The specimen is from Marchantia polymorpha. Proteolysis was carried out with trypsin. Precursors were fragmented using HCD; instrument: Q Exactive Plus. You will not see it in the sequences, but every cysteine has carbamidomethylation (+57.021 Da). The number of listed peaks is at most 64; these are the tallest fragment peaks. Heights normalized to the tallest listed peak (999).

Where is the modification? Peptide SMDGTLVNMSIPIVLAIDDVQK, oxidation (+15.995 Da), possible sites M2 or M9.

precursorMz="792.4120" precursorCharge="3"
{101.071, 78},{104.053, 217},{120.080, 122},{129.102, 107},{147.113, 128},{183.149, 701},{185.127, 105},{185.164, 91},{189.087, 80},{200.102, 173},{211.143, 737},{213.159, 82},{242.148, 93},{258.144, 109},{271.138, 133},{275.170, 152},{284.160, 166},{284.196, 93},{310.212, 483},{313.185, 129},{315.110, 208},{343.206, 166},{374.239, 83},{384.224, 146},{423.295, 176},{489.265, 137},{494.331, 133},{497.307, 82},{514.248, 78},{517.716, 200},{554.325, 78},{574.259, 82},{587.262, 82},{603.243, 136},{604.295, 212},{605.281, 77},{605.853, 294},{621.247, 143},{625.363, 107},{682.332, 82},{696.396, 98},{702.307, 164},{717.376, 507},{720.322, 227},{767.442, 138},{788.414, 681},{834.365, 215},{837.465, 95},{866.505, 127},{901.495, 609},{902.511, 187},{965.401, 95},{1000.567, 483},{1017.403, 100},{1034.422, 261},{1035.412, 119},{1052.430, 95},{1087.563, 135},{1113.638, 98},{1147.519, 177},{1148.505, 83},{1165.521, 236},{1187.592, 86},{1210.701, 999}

Assigned site M2: SM[Oxidation]DGTLVNMSIPIVLAIDDVQK. There is a fit between b6 at 621.247, b7 at 720.322 and b8 at 834.365 and M2, and none between b6 at 621.247, b7 at 720.322 and b8 at 834.365 and M9.

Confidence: high
What each peak is: imm Q at 101.071, imm M at 104.053, y1-H2O at 129.102, y1 at 147.113, int IP-CO at 183.149, int LA at 185.127, int LV-CO at 185.164, int IP at 211.143, int LV at 213.159, y2-NH3 at 258.144, y2 at 275.170, int VLA at 284.196, int PIV at 310.212, y3 at 374.239, int IPIV at 423.295, y4 at 489.265, int PIVLA at 494.331, y5-NH3 at 587.262, b6-H2O at 603.243, y5 at 604.295, y11^2 at 605.853, b6 at 621.247, b7-H2O at 702.307, y6 at 717.376, b7 at 720.322, y7 at 788.414, b8 at 834.365, y8 at 901.495, b9 at 965.401, y9 at 1000.567, b10-H2O at 1034.422, b10-NH3 at 1035.412, b10 at 1052.430, y10 at 1113.638, b11-H2O at 1147.519, b11-NH3 at 1148.505, b11 at 1165.521, y11 at 1210.701